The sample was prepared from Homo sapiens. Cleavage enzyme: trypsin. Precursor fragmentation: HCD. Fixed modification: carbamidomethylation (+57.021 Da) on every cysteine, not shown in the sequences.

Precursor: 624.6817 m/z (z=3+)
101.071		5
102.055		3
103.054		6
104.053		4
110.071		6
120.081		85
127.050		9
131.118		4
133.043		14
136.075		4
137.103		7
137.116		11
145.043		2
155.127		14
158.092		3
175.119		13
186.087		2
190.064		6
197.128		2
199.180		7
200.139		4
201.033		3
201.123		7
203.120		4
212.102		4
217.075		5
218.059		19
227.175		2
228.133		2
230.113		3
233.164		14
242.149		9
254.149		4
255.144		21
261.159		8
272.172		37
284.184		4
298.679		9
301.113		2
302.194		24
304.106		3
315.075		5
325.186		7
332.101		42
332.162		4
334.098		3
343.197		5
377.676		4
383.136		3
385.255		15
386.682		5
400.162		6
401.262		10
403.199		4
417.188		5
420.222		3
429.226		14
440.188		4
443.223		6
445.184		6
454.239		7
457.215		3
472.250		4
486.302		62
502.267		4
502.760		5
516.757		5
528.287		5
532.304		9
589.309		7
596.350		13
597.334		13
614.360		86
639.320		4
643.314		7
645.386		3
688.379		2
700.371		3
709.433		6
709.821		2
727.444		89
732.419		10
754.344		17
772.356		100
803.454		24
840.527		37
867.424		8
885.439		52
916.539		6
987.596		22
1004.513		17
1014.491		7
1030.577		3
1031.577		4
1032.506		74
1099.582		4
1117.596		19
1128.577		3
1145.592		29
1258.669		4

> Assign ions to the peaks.
y1 +R 175.119, y2 +P 272.172, y3 +I 385.255, y4 +T 486.302, y5 +Q 614.360, y6 +I 727.444, y7 +I 840.527, y8 +F 987.596, b4 472.250, b7 +GQD 772.356, b7^2 386.682, b8 +I 885.439, b8^2 443.223, b9 +F 1032.506, b9^2 516.757, b10 +I 1145.592, b11 +I 1258.669, y1-NH3 158.092, y2-NH3 255.144, y5-H2O 596.350, y5-NH3 597.334, y5-H2O^2 298.679, y6-H2O 709.433, b4-H2O 454.239, b6-H2O 639.320, b7-H2O 754.344, b7-H2O^2 377.676, b8-H2O 867.424, b9-H2O 1014.491, a1 102.055, a9 1004.513, a10 1117.596, GQ internal 186.087, II-CO internal 199.180, QT-H2O internal 212.102, II internal 227.175, QT internal 230.113, IF-CO internal 233.164, IQ internal 242.149, IF internal 261.159, GQD internal 301.113, IQT-H2O internal 325.186, IQT internal 343.197, RGQD internal 457.215, imm Q 101.071, imm F 120.081

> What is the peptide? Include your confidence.
ESVRGQDIFIIQTIPR - 99%

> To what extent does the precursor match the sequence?
m/z calculated: 624.6828. Resulting error: -1.7 ppm.

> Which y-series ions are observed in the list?
y1, y2, y3, y4, y5, y6, y7 and y8.

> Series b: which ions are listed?
b4, b7, b8, b9, b10 and b11.